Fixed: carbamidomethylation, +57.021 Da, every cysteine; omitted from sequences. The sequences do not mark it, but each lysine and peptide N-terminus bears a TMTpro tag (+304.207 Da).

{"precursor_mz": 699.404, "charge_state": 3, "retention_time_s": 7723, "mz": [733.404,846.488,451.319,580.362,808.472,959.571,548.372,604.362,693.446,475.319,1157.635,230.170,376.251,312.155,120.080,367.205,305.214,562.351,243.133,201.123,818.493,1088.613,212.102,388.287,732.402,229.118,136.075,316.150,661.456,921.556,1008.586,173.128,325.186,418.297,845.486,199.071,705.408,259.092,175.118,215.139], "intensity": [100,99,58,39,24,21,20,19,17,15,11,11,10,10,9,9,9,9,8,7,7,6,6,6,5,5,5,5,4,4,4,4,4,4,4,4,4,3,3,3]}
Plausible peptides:
- AVEELLESLDLEK (confidence 99%)
Mods: only the fixed ones; Monoisotopic mass: 2095.1909 Da; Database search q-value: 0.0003; Precursor neutral mass: 2095.190 Da; Order taken from the database: none
Ion assignments: 173.13 internal SL-CO; 201.12 internal SL; 215.14 internal EL-CO; 229.12 internal VE; 243.13 internal EL; 259.09 internal EE; 305.21 whole tag; 316.15 internal SLD; 376.25 b(1); 451.32 y(1); 475.32 b(2); 562.35 y(2)-H2O; 580.36 y(2); 604.36 b(3); 693.45 y(3); 705.41 a(4); 733.40 b(4); 808.47 y(4); 818.49 a(5); 846.49 b(5); 921.56 y(5); 959.57 b(6); 1008.59 y(6); 1088.61 b(7); 1157.64 b(8)-H2O

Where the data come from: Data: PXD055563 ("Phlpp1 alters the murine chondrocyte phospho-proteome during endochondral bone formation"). Sample source (organism): Mus musculus. The sample: material: chondrocytes; extract: total protein (unenriched); fraction: 02. Digestion: trypsin. The instrument in this experiment was Orbitrap Fusion Lumos.